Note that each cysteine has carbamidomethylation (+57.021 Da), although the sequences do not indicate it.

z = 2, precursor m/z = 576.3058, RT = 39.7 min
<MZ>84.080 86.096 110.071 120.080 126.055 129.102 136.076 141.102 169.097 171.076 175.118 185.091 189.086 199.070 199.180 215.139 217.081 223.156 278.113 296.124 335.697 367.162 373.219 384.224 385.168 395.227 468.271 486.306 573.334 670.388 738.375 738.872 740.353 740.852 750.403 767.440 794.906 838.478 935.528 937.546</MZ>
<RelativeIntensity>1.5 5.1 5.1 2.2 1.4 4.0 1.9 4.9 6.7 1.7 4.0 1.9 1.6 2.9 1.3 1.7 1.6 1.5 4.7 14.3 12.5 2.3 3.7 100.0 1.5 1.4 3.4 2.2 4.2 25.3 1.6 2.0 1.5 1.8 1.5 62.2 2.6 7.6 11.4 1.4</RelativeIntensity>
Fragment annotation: y1+ = 175.12; y3+ = 373.22; y4+ = 486.31; y5+ = 573.33; y6+ = 670.39; y6++ = 335.70; y7+ = 767.44; y7++ = 384.22; y8+ = 838.48; y9+ = 935.53; y9++ = 468.27; b2+ = 217.08; b4+ = 385.17; b2-H2O+ = 199.07; b3-H2O+ = 296.12; b4-H2O+ = 367.16; a2+ = 189.09; PA-CO internal = 141.10; PA internal = 169.10; SP internal = 185.09; PPSL internal = 395.23; imm(L/I) = 86.10
Leading candidate: ESPAPPSLPTR
Match confidence: 0.99
Lower-ranked matches: n/a
Mods: none
Molecular formula: C50H82N14O17
From protein: Uncharacterized protein (TGME49_239400, A0A125YXW8)
Location: 570-580
Species: Toxoplasma gondii
Observed mass: 1150.597 Da

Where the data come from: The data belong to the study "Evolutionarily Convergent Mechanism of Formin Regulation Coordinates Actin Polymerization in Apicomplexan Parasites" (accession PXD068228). This one is from Toxoplasma gondii ME49. Recorded for this sample: strain: ME49; extract: in-gel tryptic digest. The enzyme used for digestion was trypsin. Acquisition instrument: Orbitrap Eclipse.